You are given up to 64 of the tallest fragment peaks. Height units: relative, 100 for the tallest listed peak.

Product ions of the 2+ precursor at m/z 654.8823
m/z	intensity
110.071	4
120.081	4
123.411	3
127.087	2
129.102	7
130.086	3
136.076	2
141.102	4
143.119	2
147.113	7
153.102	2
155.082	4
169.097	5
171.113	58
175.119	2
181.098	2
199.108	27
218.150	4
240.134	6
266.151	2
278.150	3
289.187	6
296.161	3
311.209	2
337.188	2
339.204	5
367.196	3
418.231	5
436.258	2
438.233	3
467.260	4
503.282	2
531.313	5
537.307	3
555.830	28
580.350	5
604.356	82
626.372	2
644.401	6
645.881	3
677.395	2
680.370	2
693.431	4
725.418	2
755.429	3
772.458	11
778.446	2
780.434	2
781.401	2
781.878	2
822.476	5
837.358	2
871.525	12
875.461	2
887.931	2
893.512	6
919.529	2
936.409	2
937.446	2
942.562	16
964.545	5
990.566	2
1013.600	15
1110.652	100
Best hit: TPPAAVQLLEAAK
Est. probability: 99%
Alternative assignments: none close
Elemental formula: C59H101N15O18; Mass error: +3.9 ppm; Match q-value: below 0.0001; Protein match: Large ribosomal subunit protein uL11 (rplK, F0RA34); Position in protein: 72-84; Species: Cellulophaga lytica; Precursor neutral mass: 1307.750 Da
Ions assigned:
mz,ion
147.113,y1
218.150,y2
289.187,y3
418.231,y4
531.313,y5
644.401,y6
772.458,y7
871.525,y8
942.562,y9
1013.600,y10
1110.652,y11
555.830,y11^2+
604.356,y12^2+
199.108,b2
296.161,b3
367.196,b4
438.233,b5
537.307,b6
778.446,b8
129.102,y1-H2O
130.086,y1-NH3
755.429,y7-NH3
181.098,b2-H2O
278.150,b3-H2O
171.113,a2
339.204,a4
645.881,precursor-H2O^2+
141.102,internal PA-CO
169.097,internal PA
240.134,internal PAA
266.151,internal PPA
337.188,internal PPAA
436.258,internal PPAAV
467.260,internal PAAVQ

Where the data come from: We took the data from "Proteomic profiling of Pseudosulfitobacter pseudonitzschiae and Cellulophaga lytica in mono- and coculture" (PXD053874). The study covers Cellulophaga lytica and Pseudosulfitobacter pseudonitzschiae. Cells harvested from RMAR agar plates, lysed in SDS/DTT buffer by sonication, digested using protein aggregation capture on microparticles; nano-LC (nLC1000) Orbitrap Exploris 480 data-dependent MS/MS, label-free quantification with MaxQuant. Conditions of this sample: material: cells from agar colonies; medium: RMAR agar (1.2% agar). Proteolysis was carried out with trypsin. These are HCD spectra acquired on Orbitrap Exploris 480.